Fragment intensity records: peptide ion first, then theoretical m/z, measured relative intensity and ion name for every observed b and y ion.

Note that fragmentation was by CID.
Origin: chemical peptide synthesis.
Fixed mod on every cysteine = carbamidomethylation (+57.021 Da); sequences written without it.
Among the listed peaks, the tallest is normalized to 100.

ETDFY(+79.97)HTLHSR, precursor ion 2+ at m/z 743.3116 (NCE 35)
262.151; 25 = y2
307.174; 3 = y5++
346.124; 2 = b3
375.704; 6 = y6++
399.210; 36 = y3
437.144; 3 = b6++
487.668; 7 = b7++
493.193; 3 = b4
497.219; 18 = y7++
512.294; 31 = y4
544.210; 7 = b8++
570.753; 100 = y8++
612.740; 11 = b9++
613.342; 45 = y5
628.266; 72 = y9++
656.256; 13 = b10++
678.790; 24 = y10++
736.223; 54 = b5
750.401; 34 = y6
873.281; 5 = b6
974.329; 8 = b7
993.430; 19 = y7
1087.413; 9 = b8
1140.499; 3 = y8
1224.472; 18 = b9
1255.526; 2 = y9
1311.504; 9 = b10
1356.573; 3 = y10

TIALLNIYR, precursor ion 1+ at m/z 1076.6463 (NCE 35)
338.182; 30 = y2
399.260; 52 = b4
451.266; 46 = y3
512.344; 30 = b5
565.309; 52 = y4
626.387; 49 = b6
678.393; 58 = y5
739.471; 100 = b7
791.477; 33 = y6
862.515; 35 = y7
902.535; 12 = b8
975.599; 37 = y8

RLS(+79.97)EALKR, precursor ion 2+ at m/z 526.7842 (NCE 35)
175.119; 46 = y1
244.171; 10 = y4++
270.192; 24 = b2
303.214; 13 = y2
375.681; 4 = b6++
392.192; 2 = y6++
416.298; 15 = y3
437.191; 2 = b3
439.728; 4 = b7++
448.734; 10 = y7++
487.335; 100 = y4
566.233; 7 = b4
616.378; 41 = y5
637.271; 9 = b5
750.355; 14 = b6
783.376; 18 = y6
878.450; 34 = b7
896.460; 4 = y7

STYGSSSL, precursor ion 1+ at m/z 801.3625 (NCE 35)
306.166; 3 = y3
393.198; 3 = y4
409.172; 8 = b4
450.219; 33 = y5
496.204; 19 = b5
583.236; 27 = b6
613.283; 100 = y6
670.268; 31 = b7
714.330; 17 = y7

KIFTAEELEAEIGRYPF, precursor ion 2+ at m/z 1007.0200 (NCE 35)
389.255; 2 = b3
426.202; 8 = y3
490.302; 3 = b4
541.269; 1 = y9++
561.340; 4 = b5
582.303; 11 = y4
639.325; 47 = y5
662.333; 2 = y11++
690.382; 8 = b6
726.854; 1 = y12++
752.409; 34 = y6
794.422; 32 = b14++
819.425; 13 = b7
875.954; 100 = b15++
881.452; 25 = y7
924.481; 18 = b16++
932.509; 17 = b8
942.973; 1 = y16++
952.489; 43 = y8
1061.551; 20 = b9
1081.531; 31 = y9
1132.589; 16 = b10
1194.615; 27 = y10
1261.631; 23 = b11
1323.658; 21 = y11
1374.715; 28 = b12
1431.737; 9 = b13
1452.701; 21 = y12
1523.738; 12 = y13
1587.838; 18 = b14
1624.785; 11 = y14
1750.901; 20 = b15
1771.854; 14 = y15
1884.938; 3 = y16

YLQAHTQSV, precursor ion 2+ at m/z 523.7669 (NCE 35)
205.118; 36 = y2
277.155; 42 = b2
333.177; 3 = y3
357.682; 1 = b6++
385.693; 8 = y7++
405.213; 18 = b3
421.711; 15 = b7++
434.225; 12 = y4
442.235; 13 = y8++
465.227; 100 = b8++
476.250; 7 = b4
571.283; 11 = y5
613.309; 16 = b5
642.321; 36 = y6
714.357; 7 = b6
770.379; 90 = y7
842.416; 77 = b7
883.463; 3 = y8
929.448; 13 = b8